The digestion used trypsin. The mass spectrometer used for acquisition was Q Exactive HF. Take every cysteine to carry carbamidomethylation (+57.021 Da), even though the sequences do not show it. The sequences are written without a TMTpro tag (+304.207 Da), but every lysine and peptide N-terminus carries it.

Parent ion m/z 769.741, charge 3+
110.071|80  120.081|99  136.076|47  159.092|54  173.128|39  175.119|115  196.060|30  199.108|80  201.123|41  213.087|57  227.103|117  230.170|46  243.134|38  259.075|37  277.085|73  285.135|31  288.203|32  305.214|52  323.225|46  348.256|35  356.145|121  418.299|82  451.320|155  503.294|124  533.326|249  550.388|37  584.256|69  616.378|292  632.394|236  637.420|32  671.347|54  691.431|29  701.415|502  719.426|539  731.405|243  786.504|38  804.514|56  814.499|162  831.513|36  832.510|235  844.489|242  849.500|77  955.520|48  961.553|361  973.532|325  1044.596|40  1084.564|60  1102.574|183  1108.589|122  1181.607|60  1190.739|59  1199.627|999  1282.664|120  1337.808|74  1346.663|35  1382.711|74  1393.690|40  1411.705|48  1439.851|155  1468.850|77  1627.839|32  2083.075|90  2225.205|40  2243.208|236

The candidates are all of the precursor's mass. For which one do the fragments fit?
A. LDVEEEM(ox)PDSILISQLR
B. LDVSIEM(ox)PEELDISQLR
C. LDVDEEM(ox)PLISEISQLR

B fits best.

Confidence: 99%
Annotated peaks: 173.128: internal SI-CO | 175.119: y(1) | 199.108: internal PE-CO | 201.123: internal SI | 227.103: internal PE | 243.134: internal IE | 259.075: internal EM(ox)-H2O | 277.085: internal EM(ox) | 288.203: y(2) | 305.214: whole tag | 356.145: internal PEE | 418.299: b(1) | 503.294: y(4) | 533.326: b(2) | 584.256: internal PEELD | 616.378: y(5) | 632.394: b(3) | 691.431: a(4) | 701.415: b(4)-H2O | 719.426: b(4) | 731.405: y(6) | 804.514: a(5) | 814.499: b(5)-H2O | 832.510: b(5) | 844.489: y(7) | 955.520: y(8)-H2O | 961.553: b(6) | 973.532: y(8) | 1044.596: b(7)-CH4SO | 1084.564: y(9)-H2O | 1102.574: y(9) | 1108.589: b(7) | 1181.607: y(10)-H2O | 1199.627: y(10) | 1282.664: y(11)-CH4SO | 1346.663: y(11) | 1411.705: y(12)-CH4SO | 1627.839: b(12)-CH4SO